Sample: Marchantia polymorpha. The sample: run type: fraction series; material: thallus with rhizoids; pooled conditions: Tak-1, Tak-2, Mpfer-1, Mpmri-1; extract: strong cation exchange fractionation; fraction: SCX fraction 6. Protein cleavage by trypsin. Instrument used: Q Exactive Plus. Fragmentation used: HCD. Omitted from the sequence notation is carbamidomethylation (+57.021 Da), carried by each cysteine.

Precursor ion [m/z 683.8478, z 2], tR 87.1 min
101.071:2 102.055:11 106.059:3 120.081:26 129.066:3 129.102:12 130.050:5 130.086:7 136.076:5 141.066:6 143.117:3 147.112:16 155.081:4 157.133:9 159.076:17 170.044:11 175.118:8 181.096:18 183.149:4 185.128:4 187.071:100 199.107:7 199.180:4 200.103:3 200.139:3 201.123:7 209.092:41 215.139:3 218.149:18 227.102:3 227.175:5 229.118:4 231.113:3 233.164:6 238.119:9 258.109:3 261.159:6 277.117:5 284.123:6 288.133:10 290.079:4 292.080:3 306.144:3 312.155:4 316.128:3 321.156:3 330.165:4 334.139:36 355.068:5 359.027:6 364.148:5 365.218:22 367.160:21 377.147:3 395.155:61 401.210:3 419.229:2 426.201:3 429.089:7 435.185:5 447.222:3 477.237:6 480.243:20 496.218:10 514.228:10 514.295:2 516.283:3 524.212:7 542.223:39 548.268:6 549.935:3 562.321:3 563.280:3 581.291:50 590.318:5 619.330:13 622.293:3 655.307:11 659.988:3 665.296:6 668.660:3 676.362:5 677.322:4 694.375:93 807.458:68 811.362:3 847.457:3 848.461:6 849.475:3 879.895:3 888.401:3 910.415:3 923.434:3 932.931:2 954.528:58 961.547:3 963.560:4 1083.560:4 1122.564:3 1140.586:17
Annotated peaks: 147.112 y1 +K, 218.149 y2 +A, 365.218 y3 +F, 480.243 y4 +D, 581.291 y5 +T, 694.375 y6 +L, 807.458 y7 +L, 954.528 y8 +F, 1083.560 y9 +E, 1140.586 y10 +G, 619.330 y11++ +P, 227.102 b2 +EP, 284.123 b3 +G, 129.102 y1-H2O, 130.086 y1-NH3, 200.139 y2-H2O, 201.123 y2-NH3, 563.280 y5-H2O, 676.362 y6-H2O, 209.092 b2-H2O, 395.155 b4-H2O, 542.223 b5-H2O, 655.307 b6-H2O, 102.055 a1, 199.107 a2, 155.081 internal-PG, 159.076 internal-GE-CO, 187.071 internal-GE, 199.180 internal-LL-CO, 215.139 internal-LT, 227.175 internal-LL, 233.164 internal-FL-CO, 261.159 internal-FL, 277.117 internal-EF, 312.155 internal-LTD-H2O, 316.128 internal-GEF-H2O, 330.165 internal-LTD, 334.139 internal-GEF, 364.148 internal-TDF, 435.185 internal-TDFA, 447.222 internal-GEFL, 477.237 internal-LTDF, 120.081 immonium F
Proposed sequence: EPGEFLLTDFAK - 99%
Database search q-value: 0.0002
Taxon: Marchantia polymorpha
Precursor neutral mass: 1365.681 Da